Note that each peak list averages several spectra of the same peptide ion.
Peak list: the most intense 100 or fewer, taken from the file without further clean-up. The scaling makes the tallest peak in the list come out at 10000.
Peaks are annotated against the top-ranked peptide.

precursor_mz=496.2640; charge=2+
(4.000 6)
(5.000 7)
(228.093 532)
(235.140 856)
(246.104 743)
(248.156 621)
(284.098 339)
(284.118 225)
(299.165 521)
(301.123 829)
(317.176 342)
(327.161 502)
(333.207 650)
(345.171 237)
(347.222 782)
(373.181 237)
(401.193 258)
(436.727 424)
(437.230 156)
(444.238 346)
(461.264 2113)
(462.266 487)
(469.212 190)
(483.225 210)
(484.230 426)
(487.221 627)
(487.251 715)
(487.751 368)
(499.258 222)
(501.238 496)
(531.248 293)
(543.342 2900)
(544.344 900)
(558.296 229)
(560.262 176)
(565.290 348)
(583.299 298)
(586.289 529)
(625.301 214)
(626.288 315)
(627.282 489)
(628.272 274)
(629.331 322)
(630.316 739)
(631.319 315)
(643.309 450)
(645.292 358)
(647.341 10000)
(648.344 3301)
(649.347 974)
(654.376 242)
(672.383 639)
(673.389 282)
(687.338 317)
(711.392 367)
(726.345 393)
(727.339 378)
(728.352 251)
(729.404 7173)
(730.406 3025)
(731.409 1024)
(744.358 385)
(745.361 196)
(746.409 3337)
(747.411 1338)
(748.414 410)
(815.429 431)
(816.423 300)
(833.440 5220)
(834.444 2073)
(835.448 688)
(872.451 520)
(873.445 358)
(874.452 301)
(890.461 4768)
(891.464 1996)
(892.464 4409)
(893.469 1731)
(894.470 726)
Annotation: 248.156 y2; 347.222 y3; 461.264 y4; 647.341 y5; 746.409 y6; 833.440 y7; 890.461 y8; 246.104 b3; 345.171 b4; 531.248 b5; 645.292 b6; 744.358 b7; 444.238 y4-NH3; 629.331 y5-H2O; 630.316 y5-NH3; 815.429 y7-H2O; 872.451 y8-H2O; 436.727 y8-H2O++; 228.093 b3-H2O; 327.161 b4-H2O; 627.282 b6-H2O; 628.272 b6-NH3; 726.345 b7-H2O; 727.339 b7-NH3; 317.176 a4; 487.251 prec-H2O++; 301.123 int. WN; 373.181 int. SVW; 487.221 int. SVWN; 499.258 int. VWNV; 501.238 int. WNVT; 437.230 y8-H2O++ isotope; 462.266 y4 isotope; 487.751 prec-H2O++ isotope; 631.319 y5-NH3 isotope; 648.344 y5 isotope; 649.347 y5 2nd isotope; 728.352 b7-NH3 isotope; 745.361 b7 isotope; 747.411 y6 isotope; 748.414 y6 2nd isotope; 816.423 y7-H2O isotope; 834.444 y7 isotope; 835.448 y7 2nd isotope; 873.445 y8-H2O isotope; 874.452 y8-H2O 2nd isotope; 891.464 y8 isotope
Leading candidate: TGSVWNVTK
ID confidence: 99%
Formula: C44H70N12O14
Monoisotopic mass: 990.5134 Da
Share of listed intensity explained: 63%
Bond coverage: 7 of 8

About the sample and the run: The sample derives from Zea mays. Note that fragmentation was by CID.